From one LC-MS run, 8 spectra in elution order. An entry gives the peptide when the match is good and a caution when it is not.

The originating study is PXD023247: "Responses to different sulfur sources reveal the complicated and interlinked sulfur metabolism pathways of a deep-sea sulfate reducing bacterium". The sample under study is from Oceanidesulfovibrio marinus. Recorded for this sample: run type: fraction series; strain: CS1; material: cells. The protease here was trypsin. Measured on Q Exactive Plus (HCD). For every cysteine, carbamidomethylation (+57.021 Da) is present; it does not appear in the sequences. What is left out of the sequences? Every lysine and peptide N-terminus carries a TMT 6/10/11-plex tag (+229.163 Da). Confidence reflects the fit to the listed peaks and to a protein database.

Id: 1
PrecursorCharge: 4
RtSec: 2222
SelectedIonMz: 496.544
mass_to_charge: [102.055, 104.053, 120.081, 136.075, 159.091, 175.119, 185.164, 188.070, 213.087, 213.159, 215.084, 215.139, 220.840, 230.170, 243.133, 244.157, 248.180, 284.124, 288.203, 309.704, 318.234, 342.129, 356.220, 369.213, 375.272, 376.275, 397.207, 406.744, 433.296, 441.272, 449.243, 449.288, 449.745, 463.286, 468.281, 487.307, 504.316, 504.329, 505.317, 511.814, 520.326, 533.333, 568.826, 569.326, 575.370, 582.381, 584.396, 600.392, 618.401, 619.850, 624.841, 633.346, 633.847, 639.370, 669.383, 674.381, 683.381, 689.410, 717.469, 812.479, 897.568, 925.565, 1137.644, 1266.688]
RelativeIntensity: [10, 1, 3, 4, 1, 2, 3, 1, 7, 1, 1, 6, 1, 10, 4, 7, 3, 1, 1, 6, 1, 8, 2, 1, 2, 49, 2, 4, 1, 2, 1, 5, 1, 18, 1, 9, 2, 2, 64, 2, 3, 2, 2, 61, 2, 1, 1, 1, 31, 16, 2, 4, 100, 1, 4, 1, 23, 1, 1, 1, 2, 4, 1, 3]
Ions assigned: 376.275 is y1 +K, 505.317 is y2 +E, 618.401 is y3 +L, 309.704 is y3(2+), 717.469 is y4 +V, 356.220 is b4(2+), 812.479 is b5 +T, 406.744 is b5(2+), 925.565 is b6 +L, 463.286 is b6(2+), 511.814 is b7(2+) +P, 1137.644 is b8 +D, 569.326 is b8(2+), 1266.688 is b9 +E, 633.847 is b9(2+), 683.381 is b10(2+) +V, 487.307 is y2-H2O, 244.157 is y2-H2O(2+), 600.392 is y3-H2O, 624.841 is b9-H2O(2+), 674.381 is b10-H2O(2+), 897.568 is a6, 185.164 is VL-CO internal, 213.087 is PD internal, 213.159 is VL internal, 215.139 is TL internal, 243.133 is LE internal, 342.129 is PDE internal, 102.055 is immonium E, 230.170 is intact tag
Likeliest peptide: RVPETLPDEVLEK
Assignment confidence: high, 99%
Competing matches: none found

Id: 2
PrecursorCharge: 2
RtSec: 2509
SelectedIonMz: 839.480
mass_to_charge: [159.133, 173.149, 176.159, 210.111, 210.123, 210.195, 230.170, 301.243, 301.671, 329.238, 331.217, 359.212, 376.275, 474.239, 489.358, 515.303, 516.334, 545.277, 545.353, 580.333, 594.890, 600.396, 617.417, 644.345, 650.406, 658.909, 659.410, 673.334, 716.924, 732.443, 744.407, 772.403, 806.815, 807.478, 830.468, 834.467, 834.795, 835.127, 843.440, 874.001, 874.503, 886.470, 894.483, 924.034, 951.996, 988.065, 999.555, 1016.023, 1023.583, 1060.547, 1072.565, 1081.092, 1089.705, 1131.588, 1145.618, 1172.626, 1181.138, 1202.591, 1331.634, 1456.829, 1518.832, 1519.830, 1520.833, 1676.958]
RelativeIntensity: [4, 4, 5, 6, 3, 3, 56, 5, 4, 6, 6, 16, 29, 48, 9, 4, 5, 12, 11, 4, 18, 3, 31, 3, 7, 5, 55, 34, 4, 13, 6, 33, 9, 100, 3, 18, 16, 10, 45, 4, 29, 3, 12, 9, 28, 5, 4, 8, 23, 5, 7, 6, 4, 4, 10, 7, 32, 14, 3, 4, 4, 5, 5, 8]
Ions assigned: 376.275 is y1 +K, 580.333 is y3 +GM[Oxidation], 329.238 is b1 +V, 515.303 is b3 +GE, 644.345 is b4 +E, 886.470 is b6 +IE, 999.555 is b7 +I, 516.334 is y3-CH4SO, 301.243 is a1, 807.478 is precursor-CH4SO(2+), 830.468 is precursor-H2O(2+), 230.170 is intact tag
Likeliest peptide: VGEEIEIVGM[Oxidation]K
Assignment confidence: fairly high, 90%
Competing matches: none found
Likely co-fragmented peptide: EDAQVAPFDEVKDQLK, charge 3, m/z 840.47; its peaks: 474.239 is b2, 489.358 is y2, 545.277 is b3, 617.417 is y3, 673.334 is b4, 732.443 is y4, 772.403 is b5, 843.440 is b6, 1089.705 is y5, 1202.591 is b9, 1331.634 is b10, 1676.958 is y10

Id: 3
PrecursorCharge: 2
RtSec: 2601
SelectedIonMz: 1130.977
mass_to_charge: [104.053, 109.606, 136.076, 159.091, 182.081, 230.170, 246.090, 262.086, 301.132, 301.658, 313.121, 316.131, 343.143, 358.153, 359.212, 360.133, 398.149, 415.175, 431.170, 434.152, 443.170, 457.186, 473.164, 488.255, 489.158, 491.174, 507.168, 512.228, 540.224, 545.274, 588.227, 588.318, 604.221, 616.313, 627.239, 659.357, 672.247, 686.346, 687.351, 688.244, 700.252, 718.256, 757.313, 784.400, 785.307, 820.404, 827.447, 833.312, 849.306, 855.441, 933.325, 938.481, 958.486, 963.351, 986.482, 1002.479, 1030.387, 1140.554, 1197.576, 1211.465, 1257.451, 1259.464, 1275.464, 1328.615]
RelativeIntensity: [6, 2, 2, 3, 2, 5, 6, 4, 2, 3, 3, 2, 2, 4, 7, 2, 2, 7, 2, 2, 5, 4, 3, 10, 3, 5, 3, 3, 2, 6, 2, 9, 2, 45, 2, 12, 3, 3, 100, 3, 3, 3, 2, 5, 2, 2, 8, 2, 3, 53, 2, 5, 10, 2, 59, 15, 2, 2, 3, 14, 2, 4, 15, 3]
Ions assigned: 182.081 is y1 +Y, 313.121 is y2 +M, 672.247 is y7, 933.325 is y10 +GGM[Oxidation], 1275.464 is y14, 359.212 is b1 +E, 488.255 is b2 +E, 545.274 is b3 +G, 616.313 is b4 +A, 687.351 is b5 +A, 784.400 is b6 +P, 855.441 is b7 +A, 986.482 is b8 +M, 1140.554 is b10 +PG, 1197.576 is b11 +G, 1328.615 is b12 +M, 1211.465 is y14-CH4SO, 588.318 is a4, 659.357 is a5, 827.447 is a7, 958.486 is a8, 246.090 is GGM internal, 262.086 is GGM[Oxidation] internal, 343.143 is MPGG internal, 457.186 is PGGMGG internal, 104.053 is immonium M, 136.076 is immonium Y, 230.170 is intact tag
Likeliest peptide: EEGAAPAMPGGMGGM[Oxidation]GGMGGMY
Assignment confidence: low, 50%
Competing matches: EEGAAPAMPGGMGGMGGM[Oxidation]GGMY, low, 45%
These differ only in where the modification sits.

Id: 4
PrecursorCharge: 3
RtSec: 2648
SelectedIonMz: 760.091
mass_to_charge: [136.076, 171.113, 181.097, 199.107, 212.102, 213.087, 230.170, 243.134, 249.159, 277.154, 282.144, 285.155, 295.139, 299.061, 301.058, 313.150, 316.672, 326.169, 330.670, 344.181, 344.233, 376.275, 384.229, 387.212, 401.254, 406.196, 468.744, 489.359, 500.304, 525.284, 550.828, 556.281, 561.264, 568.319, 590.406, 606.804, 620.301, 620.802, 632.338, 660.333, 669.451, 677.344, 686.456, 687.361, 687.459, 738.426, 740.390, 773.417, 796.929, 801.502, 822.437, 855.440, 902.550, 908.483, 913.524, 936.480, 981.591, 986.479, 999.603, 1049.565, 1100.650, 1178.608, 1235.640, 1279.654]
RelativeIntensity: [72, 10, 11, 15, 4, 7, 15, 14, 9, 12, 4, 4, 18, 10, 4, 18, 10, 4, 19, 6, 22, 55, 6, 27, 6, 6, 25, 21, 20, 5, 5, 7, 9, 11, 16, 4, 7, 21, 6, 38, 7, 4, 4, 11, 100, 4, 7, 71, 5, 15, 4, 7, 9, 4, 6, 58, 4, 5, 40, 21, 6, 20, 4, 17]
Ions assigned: 376.275 is y1 +K, 489.359 is y2 +I, 590.406 is y3 +T, 687.459 is y4 +P, 344.233 is y4(2+), 801.502 is y5 +N, 401.254 is y5(2+), 902.550 is y6 +T, 999.603 is y7 +P, 500.304 is y7(2+), 1100.650 is y8 +T, 550.828 is y8(2+), 561.264 is b3 +GCN, 660.333 is b4 +V, 773.417 is b5 +L, 936.480 is b6 +Y, 1049.565 is b7 +L, 1178.608 is b8 +E, 1279.654 is b9 +T, 669.451 is y4-H2O, 981.591 is y7-H2O, 632.338 is a4, 908.483 is a6, 171.113 is TP-CO internal, 181.097 is TP-H2O internal, 199.107 is TP internal, 212.102 is NP internal, 243.134 is LE internal, 249.159 is LY-CO internal, 277.154 is LY internal, 295.139 is PTN-H2O internal, 313.150 is PTN internal, 326.169 is LET-H2O internal, 344.181 is LET internal, 406.196 is YLE internal, 136.076 is immonium Y, 230.170 is intact tag
Likeliest peptide: GCNVLYLETPTNPTIK
Assignment confidence: high, 99%
Competing matches: none found

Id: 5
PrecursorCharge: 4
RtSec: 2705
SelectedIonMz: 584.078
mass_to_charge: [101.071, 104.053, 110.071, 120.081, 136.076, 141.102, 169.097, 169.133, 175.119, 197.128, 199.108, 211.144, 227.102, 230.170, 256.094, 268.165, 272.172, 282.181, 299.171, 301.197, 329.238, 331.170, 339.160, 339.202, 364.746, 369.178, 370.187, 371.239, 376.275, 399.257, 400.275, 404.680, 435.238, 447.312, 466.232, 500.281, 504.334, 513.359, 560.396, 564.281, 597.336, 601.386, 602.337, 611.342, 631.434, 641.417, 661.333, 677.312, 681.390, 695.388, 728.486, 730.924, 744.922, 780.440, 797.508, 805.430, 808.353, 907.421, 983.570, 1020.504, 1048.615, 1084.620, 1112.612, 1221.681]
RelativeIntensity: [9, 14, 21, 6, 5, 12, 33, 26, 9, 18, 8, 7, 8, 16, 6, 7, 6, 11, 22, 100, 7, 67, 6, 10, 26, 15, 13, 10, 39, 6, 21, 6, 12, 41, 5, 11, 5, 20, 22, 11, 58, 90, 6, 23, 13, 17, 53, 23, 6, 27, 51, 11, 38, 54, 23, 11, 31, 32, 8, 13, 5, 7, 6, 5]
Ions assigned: 175.119 is y1 +R, 435.238 is y3 +LM[Oxidation], 564.281 is y4 +E, 661.333 is y5 +P, 331.170 is y5(2+), 1112.612 is y10, 329.238 is b1 +V, 400.275 is b2 +A, 513.359 is b3 +I, 641.417 is b4 +Q, 983.570 is b7 +LND, 1084.620 is b8 +T, 1221.681 is b9 +H, 611.342 is b9(2+), 695.388 is b11(2+) +PA, 744.922 is b12(2+) +V, 780.440 is b13(2+) +A, 371.239 is y3-CH4SO, 500.281 is y4-CH4SO, 597.336 is y5-CH4SO, 299.171 is y5-CH4SO(2+), 1048.615 is y10-CH4SO, 602.337 is b9-H2O(2+), 268.165 is PAV internal, 282.181 is AIP internal, 339.202 is PAVA internal, 101.071 is immonium Q, 104.053 is immonium M, 110.071 is immonium H, 230.170 is intact tag
Likeliest peptide: VAIQLNDTHPAVAIPELM[Oxidation]R
Assignment confidence: high, 99%
Competing matches: none found

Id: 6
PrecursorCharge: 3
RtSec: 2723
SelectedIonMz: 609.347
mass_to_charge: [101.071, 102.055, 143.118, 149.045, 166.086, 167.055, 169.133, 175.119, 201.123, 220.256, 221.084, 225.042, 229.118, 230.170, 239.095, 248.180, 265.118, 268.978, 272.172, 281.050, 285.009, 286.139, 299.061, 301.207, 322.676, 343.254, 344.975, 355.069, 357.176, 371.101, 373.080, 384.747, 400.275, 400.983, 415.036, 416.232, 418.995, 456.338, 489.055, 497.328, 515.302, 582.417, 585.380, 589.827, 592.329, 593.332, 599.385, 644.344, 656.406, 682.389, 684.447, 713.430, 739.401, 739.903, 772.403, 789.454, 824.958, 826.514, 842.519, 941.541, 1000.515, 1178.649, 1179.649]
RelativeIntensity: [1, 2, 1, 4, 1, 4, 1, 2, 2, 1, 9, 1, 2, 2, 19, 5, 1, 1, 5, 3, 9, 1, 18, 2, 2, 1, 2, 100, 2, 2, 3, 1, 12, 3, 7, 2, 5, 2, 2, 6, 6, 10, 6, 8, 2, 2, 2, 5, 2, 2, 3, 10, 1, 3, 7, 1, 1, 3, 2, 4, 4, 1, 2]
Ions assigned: 175.119 is y1 +R, 599.385 is y5, 656.406 is y6 +G, 713.430 is y7 +G, 826.514 is y8 +I, 941.541 is y9 +D, 416.232 is b2 +DA, 515.302 is b3 +V, 644.344 is b4 +E, 772.403 is b5 +Q, 1000.515 is b7 +ID, 101.071 is immonium Q, 102.055 is immonium E, 230.170 is intact tag
Likeliest peptide: DAVEQIDIGGPTLLR
Assignment confidence: fairly high, 90%
Competing matches: none found

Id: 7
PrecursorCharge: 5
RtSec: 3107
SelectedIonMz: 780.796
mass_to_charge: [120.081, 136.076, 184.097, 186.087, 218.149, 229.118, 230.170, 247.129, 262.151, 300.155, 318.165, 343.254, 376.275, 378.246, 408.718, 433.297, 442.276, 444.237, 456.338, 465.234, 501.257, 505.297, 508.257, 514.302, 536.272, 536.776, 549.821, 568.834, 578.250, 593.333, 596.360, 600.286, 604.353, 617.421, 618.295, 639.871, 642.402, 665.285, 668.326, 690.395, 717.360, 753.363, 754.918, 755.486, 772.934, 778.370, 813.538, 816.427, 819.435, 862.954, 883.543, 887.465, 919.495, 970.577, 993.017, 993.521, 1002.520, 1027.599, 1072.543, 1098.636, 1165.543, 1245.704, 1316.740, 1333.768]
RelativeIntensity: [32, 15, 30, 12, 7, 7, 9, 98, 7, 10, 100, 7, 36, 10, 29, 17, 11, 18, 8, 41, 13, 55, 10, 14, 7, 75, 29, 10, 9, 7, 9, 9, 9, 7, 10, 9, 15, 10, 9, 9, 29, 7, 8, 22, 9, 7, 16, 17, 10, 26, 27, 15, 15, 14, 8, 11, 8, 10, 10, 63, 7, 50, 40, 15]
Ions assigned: 376.275 is y1 +K, 617.421 is y4 +AAV, 813.538 is y6 +PV, 568.834 is y9(2+) +GEH, 604.353 is y10(2+) +A, 639.871 is y11(2+) +A, 690.395 is y12(2+) +T, 754.918 is y13(2+) +E, 819.435 is y14(2+) +E, 862.954 is y15(2+) +S, 919.495 is y16(2+) +L, 993.017 is y17(2+) +M[Oxidation], 717.360 is b5, 816.427 is b6 +V, 887.465 is b7 +A, 1072.543 is b9 +NA, 230.170 is intact tag, 993.521 is y17(2+)+i
Likeliest peptide: AEATDVANAILDGADCVM[Oxidation]LSEETAAGEHPVAAVK
Assignment confidence: fairly high, 90%
Competing matches: none found

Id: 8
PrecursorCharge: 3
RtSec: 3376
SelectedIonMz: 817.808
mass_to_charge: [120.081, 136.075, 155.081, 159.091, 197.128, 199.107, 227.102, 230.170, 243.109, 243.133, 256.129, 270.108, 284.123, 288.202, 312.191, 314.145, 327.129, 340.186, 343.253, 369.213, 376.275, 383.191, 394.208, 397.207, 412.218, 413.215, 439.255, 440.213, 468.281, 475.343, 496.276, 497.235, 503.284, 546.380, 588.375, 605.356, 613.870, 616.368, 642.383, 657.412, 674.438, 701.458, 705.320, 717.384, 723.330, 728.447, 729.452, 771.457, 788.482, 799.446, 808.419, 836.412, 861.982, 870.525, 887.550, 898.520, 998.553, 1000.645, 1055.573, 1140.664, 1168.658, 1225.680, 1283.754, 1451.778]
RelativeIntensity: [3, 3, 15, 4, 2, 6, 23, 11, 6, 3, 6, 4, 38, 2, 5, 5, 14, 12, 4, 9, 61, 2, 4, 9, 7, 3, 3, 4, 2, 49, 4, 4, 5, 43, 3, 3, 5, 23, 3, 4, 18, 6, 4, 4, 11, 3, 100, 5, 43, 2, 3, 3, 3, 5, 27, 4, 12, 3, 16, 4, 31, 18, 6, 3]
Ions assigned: 376.275 is y1 +K, 475.343 is y2 +V, 546.380 is y3 +A, 674.438 is y4 +Q, 788.482 is y5 +N, 887.550 is y6 +V, 613.870 is y9(2+) +PEI, 1283.754 is y10 +G, 642.383 is y10(2+), 861.982 is y15(2+), 343.253 is b1 +L, 503.284 is b2 +C, 616.368 is b3 +L, 729.452 is b4 +I, 998.553 is b7 +PGD, 1055.573 is b8 +G, 1168.658 is b9 +I, 1225.680 is b10 +G, 1451.778 is b12 +PE, 657.412 is y4-NH3, 771.457 is y5-NH3, 870.525 is y6-NH3, 605.356 is y9-NH3(2+), 588.375 is a3, 701.458 is a4, 1140.664 is a9, 155.081 is PG internal, 199.107 is PE-CO internal, 227.102 is PE internal, 243.109 is NQ internal, 243.133 is EI internal, 270.108 is PGD internal, 284.123 is GPE internal, 314.145 is NQA internal, 327.129 is PGDG internal, 340.186 is PEI internal, 383.191 is IPGD internal, 397.207 is IGPE internal, 413.215 is VNQA internal, 439.255 is PEIV internal, 440.213 is PGDGI internal, 497.235 is PGDGIG internal, 230.170 is intact tag
Likeliest peptide: LCLIPGDGIGPEIVNQAVK
Assignment confidence: high, 99%
Competing matches: none found